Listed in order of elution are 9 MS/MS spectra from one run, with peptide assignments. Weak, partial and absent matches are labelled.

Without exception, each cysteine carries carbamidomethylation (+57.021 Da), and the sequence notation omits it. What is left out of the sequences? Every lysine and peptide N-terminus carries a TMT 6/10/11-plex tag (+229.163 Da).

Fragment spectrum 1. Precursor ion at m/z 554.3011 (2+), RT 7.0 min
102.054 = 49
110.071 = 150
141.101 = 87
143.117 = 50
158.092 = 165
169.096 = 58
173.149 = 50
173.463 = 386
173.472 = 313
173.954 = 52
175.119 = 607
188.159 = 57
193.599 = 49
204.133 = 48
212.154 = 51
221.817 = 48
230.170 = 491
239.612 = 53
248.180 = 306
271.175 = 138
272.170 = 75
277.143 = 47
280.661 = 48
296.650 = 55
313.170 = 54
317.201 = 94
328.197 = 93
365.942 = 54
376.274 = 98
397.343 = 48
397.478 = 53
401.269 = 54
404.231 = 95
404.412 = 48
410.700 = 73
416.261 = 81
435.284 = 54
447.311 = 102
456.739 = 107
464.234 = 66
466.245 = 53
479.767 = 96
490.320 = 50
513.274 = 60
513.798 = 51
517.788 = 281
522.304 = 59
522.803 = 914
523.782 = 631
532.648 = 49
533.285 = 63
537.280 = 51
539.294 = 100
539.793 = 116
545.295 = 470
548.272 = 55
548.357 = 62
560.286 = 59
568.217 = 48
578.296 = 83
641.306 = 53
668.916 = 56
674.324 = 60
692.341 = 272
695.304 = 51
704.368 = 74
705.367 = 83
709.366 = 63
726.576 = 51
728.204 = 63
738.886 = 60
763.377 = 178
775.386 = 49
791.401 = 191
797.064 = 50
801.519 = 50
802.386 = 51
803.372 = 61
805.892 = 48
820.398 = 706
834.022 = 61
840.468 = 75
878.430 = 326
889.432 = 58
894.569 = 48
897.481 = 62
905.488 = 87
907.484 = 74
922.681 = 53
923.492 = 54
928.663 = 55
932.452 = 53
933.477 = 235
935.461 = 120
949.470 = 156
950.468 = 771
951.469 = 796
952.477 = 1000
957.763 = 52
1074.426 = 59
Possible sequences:
1) SSSSNAGLR (highly likely)
Mods: only the fixed ones
Chemical formula: C41[13C]4H79N14[15N]O17
Calculated monoisotopic mass: 1106.5883 Da
Precursor error: -0.6 ppm
Bond coverage: 7 of 8
Taxon: Chaetomium thermophilum
Measured neutral mass: 1106.588 Da
Explained peaks: 175.119 y1; 416.261 y4; 704.368 y7; 791.401 y8; 317.201 b1; 404.231 b2; 578.296 b4; 692.341 b5; 763.377 b6; 820.398 b7; 933.477 b8; 158.092 y1-NH3; 271.175 y2-NH3; 328.197 y3-NH3; 513.274 y5-NH3; 560.286 b4-H2O; 674.324 b5-H2O; 802.386 b7-H2O; 803.372 b7-NH3; 905.488 a8; 545.295 precursor-H2O(2+); 230.170 whole tag

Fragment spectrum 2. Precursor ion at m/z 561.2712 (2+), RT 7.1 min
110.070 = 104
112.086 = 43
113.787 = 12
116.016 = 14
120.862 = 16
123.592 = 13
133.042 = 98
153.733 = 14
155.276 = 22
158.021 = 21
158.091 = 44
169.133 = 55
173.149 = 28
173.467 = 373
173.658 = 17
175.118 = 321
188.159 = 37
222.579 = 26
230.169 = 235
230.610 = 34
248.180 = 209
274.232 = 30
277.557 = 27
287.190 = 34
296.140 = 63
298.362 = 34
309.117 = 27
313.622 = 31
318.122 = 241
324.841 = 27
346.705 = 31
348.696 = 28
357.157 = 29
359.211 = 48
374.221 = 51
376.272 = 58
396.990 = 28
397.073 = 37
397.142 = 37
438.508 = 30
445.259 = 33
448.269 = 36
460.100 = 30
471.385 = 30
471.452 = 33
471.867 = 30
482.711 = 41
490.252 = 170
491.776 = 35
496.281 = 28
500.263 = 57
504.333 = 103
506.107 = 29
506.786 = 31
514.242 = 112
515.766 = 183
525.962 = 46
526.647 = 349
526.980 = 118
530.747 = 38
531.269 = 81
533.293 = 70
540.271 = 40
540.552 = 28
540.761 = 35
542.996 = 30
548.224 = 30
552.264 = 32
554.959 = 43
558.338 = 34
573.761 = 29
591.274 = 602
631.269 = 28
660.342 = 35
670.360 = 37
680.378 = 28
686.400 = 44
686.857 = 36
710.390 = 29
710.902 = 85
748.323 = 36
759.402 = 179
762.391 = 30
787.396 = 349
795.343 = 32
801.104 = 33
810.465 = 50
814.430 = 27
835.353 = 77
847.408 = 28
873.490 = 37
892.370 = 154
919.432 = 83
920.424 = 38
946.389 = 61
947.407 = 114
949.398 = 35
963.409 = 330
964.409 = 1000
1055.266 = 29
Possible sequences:
1) GSGCPVCR (more likely than not)
Measured neutral mass: 1120.528 Da
Explained peaks: 175.118 y1; 531.269 y4; 748.323 y6; 835.353 y7; 287.190 b1; 374.221 b2; 591.274 b4; 787.396 b6; 158.091 y1-NH3; 318.122 y2-NH3; 514.242 y4-NH3; 759.402 a6; 552.264 precursor-H2O(2+); 357.157 internal-CPV; 112.086 immonium R-NH3; 133.042 immonium C(cam); 230.169 whole tag

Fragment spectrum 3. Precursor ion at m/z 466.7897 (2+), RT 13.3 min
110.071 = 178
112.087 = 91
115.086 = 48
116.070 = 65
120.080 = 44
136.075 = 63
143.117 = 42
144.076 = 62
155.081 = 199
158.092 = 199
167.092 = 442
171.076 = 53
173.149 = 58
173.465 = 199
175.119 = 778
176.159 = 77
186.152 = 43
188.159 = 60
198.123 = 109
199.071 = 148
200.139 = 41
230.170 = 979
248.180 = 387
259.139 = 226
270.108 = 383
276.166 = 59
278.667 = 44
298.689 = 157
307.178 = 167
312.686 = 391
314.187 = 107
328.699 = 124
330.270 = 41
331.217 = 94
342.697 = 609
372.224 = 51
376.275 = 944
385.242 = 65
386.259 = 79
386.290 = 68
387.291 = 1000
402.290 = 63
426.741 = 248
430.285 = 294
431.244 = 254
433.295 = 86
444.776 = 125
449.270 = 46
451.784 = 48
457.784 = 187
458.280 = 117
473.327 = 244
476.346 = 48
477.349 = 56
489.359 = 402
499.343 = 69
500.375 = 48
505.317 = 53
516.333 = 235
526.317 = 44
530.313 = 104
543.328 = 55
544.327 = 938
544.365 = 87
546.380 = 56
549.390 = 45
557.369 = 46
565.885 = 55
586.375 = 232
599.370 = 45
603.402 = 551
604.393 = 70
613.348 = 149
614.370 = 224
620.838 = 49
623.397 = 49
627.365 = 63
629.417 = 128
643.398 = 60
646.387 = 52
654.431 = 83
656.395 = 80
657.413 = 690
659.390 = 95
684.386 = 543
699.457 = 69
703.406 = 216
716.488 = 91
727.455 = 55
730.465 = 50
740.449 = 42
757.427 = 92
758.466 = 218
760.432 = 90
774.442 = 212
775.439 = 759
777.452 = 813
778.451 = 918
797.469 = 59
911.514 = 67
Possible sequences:
1) GGSLLTR (more likely than not)
Measured neutral mass: 931.565 Da
Explained peaks: 175.119 y1; 276.166 y2; 646.387 y6; 431.244 b3; 544.327 b4; 657.413 b5; 758.466 b6; 158.092 y1-NH3; 259.139 y2-NH3; 372.224 y3-NH3; 526.317 b4-H2O; 740.449 b6-H2O; 516.333 a4; 629.417 a5; 730.465 a6; 457.784 precursor-H2O(2+); 458.280 precursor-NH3(2+); 112.087 immonium R-NH3; 230.170 whole tag

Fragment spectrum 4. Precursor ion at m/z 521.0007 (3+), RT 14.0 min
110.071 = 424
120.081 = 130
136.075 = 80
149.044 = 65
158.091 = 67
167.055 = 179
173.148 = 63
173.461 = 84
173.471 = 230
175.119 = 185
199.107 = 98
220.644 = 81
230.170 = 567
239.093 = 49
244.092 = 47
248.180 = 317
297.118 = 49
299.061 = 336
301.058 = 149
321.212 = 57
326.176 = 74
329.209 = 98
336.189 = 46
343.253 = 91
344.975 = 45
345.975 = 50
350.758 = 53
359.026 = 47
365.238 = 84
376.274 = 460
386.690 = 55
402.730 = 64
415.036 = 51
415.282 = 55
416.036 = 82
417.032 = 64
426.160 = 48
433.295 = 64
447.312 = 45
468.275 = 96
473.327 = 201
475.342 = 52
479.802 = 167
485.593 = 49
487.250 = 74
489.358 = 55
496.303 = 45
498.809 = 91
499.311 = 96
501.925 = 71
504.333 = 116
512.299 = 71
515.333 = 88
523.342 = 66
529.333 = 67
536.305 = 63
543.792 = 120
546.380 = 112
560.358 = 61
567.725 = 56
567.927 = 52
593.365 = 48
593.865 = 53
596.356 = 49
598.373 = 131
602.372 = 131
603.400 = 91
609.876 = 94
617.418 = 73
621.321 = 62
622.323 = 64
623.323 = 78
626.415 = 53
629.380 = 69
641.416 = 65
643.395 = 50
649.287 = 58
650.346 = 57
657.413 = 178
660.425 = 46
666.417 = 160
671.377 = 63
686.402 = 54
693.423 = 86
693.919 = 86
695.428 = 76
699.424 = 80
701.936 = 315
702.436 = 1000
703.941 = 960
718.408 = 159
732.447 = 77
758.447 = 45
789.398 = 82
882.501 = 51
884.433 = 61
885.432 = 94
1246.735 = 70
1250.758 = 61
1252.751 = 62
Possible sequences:
1) LKEEVQK (highly likely)
Mods: only the fixed ones
Chemical formula: C62[13C]12H128N13[15N]3O19
Calculated monoisotopic mass: 1559.9855 Da
Precursor error: -3.4 ppm
Bond coverage: 6 of 6
Taxon: Chaetomium thermophilum
Measured neutral mass: 1559.980 Da
Explained peaks: 376.274 y1; 504.333 y2; 603.400 y3; 732.447 y4; 609.876 y6(2+); 343.253 b1; 350.758 b2(2+); 415.282 b3(2+); 479.802 b4(2+); 529.333 b5(2+); 593.365 b6(2+); 230.170 whole tag; 593.865 b6(2+)+i

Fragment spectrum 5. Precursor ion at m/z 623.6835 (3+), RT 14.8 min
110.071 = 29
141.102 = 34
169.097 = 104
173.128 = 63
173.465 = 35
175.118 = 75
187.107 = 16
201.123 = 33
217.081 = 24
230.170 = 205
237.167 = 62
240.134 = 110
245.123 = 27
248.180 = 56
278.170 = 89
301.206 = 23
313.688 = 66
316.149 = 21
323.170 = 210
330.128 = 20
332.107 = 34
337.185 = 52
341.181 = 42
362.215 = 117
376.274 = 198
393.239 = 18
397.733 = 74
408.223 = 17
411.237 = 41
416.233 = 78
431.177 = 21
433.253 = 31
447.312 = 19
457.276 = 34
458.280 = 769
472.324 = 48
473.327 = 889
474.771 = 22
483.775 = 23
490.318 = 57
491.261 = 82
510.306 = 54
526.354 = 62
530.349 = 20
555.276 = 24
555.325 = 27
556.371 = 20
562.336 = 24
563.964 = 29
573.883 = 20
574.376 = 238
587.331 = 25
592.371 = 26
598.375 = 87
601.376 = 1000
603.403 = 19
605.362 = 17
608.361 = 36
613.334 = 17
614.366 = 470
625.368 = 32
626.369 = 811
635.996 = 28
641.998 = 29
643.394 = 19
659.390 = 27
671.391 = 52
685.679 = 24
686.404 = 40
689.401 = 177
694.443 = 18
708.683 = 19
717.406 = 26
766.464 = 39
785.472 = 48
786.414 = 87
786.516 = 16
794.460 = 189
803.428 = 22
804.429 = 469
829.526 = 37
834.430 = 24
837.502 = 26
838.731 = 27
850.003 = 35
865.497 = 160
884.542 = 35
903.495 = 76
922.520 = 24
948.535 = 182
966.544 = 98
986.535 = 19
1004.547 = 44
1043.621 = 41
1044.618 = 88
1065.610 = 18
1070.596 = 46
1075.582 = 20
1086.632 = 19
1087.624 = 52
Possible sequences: unassigned
Measured neutral mass: 1868.029 Da

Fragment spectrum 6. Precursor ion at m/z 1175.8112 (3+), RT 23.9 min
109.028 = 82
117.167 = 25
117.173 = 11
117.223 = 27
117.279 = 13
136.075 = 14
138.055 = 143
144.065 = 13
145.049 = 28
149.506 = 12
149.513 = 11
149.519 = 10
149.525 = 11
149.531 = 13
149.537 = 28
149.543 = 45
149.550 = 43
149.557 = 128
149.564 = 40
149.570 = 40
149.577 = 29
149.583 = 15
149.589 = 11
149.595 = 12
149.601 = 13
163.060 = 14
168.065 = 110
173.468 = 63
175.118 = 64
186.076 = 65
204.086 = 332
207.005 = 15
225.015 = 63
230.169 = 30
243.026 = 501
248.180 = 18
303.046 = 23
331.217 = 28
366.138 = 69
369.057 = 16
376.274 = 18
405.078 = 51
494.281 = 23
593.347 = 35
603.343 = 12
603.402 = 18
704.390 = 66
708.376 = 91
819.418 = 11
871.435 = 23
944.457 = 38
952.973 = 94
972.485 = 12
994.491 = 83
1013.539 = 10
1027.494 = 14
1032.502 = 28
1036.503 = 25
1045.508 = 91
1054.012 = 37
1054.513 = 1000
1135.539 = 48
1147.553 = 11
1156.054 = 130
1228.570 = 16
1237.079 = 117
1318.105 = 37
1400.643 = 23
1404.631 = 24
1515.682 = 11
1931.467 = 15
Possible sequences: no confident match
Measured neutral mass: 3524.412 Da

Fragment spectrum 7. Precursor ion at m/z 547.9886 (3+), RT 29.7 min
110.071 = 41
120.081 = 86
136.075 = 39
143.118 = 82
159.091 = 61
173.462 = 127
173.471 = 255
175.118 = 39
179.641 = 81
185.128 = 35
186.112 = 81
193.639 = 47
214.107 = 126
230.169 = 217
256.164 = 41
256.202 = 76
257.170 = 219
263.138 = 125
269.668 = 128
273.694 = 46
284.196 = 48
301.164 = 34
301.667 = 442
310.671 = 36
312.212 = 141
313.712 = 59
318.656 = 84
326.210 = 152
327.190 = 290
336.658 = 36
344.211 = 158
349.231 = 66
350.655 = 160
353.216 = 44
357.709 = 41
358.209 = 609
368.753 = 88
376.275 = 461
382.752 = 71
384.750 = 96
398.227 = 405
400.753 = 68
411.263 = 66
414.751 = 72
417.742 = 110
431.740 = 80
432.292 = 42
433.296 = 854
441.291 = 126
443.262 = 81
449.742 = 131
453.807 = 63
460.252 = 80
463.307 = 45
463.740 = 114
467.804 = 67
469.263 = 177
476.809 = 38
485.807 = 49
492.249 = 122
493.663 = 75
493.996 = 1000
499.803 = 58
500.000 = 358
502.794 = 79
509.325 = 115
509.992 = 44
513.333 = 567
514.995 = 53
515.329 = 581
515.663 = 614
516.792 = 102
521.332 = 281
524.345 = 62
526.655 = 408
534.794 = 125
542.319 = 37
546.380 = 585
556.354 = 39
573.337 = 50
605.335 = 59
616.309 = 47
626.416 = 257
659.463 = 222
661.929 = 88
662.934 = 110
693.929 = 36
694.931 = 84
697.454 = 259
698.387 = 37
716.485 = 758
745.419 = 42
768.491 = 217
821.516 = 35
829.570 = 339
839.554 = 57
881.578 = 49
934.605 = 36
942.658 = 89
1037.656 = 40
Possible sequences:
1) ETLSGLDALHK (about even)
Measured neutral mass: 1640.944 Da
Explained peaks: 376.275 y1; 513.333 y2; 257.170 y2(2+); 626.416 y3; 313.712 y3(2+); 697.454 y4; 349.231 y4(2+); 573.337 b3; 398.227 y5-NH3(2+); 110.071 immonium H; 230.169 whole tag

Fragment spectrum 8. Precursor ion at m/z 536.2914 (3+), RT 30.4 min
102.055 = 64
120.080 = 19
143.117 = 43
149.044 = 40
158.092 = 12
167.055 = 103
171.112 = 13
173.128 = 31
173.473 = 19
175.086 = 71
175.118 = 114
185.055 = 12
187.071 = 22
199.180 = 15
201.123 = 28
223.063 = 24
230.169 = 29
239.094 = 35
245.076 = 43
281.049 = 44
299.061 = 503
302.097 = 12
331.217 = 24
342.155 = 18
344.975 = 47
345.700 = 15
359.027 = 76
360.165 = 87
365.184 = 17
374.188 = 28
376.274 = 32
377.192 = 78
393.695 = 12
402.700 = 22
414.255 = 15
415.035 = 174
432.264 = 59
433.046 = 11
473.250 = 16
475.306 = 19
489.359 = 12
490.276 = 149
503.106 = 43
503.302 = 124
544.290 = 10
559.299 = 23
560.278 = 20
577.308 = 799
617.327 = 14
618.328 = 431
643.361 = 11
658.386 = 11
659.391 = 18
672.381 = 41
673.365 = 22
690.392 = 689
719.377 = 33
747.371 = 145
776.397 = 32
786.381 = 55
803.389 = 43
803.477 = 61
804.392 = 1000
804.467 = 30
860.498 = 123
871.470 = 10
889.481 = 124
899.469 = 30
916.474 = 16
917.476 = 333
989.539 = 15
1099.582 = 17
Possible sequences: unassigned
Measured neutral mass: 1605.852 Da

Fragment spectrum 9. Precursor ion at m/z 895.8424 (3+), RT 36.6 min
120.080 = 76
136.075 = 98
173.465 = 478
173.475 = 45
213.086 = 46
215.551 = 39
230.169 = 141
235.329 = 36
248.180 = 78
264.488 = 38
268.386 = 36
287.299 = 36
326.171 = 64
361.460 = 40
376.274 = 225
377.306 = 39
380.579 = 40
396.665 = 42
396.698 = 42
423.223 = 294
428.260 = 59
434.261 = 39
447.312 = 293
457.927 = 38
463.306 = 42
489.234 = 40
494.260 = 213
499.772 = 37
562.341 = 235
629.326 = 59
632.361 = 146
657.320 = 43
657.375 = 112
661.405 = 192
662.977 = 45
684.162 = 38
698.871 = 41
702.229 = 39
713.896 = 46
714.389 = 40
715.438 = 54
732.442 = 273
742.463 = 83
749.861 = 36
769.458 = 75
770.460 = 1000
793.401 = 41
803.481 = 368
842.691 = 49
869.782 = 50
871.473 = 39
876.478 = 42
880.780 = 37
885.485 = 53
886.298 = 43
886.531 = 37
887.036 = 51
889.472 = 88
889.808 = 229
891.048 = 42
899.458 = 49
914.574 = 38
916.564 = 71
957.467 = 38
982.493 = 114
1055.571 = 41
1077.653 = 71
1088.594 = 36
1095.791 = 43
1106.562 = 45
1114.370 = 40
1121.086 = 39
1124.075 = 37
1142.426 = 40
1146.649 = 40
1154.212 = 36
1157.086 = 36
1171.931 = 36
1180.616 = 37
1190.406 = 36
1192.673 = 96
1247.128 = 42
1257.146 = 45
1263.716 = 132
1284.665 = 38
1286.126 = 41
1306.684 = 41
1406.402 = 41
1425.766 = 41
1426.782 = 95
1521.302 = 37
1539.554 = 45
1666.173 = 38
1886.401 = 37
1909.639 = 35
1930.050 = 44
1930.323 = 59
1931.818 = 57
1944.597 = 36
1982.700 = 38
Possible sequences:
1) LAENIPPLDAYLETIAAVDAK (almost certain)
Mods: only the fixed ones
Chemical formula: C117[13C]8H203N25[15N]2O37
Calculated monoisotopic mass: 2684.5042 Da
Precursor error: +0.4 ppm
Bond coverage: 14 of 20
Taxon: Chaetomium thermophilum
Measured neutral mass: 2684.505 Da
Explained peaks: 376.274 y1; 447.312 y2; 562.341 y3; 661.405 y4; 732.442 y5; 803.481 y6; 916.564 y7; 1146.649 y9; 657.375 b4; 770.460 b5; 1077.653 b8; 1192.673 b9; 1263.716 b10; 1426.782 b11; 742.463 a5; 326.171 internal-PLD; 423.223 internal-PPLD; 494.260 internal-PPLDA; 657.320 internal-PPLDAY; 136.075 immonium Y; 230.169 whole tag

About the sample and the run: Organism: Thermochaetoides thermophila. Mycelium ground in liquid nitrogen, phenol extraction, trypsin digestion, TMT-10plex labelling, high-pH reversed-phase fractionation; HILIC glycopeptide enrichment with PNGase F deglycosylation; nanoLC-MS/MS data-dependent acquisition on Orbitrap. Recorded for this sample: strain: CGMCC 3.17990; material: mycelium; medium: CCM medium; time: 3 days growth; temperature: 30, 50 and 55 °C mixed in one TMT set; fraction: 4. Digestion: trypsin. The instrument in this experiment was Q Exactive Plus; ions were fragmented by HCD.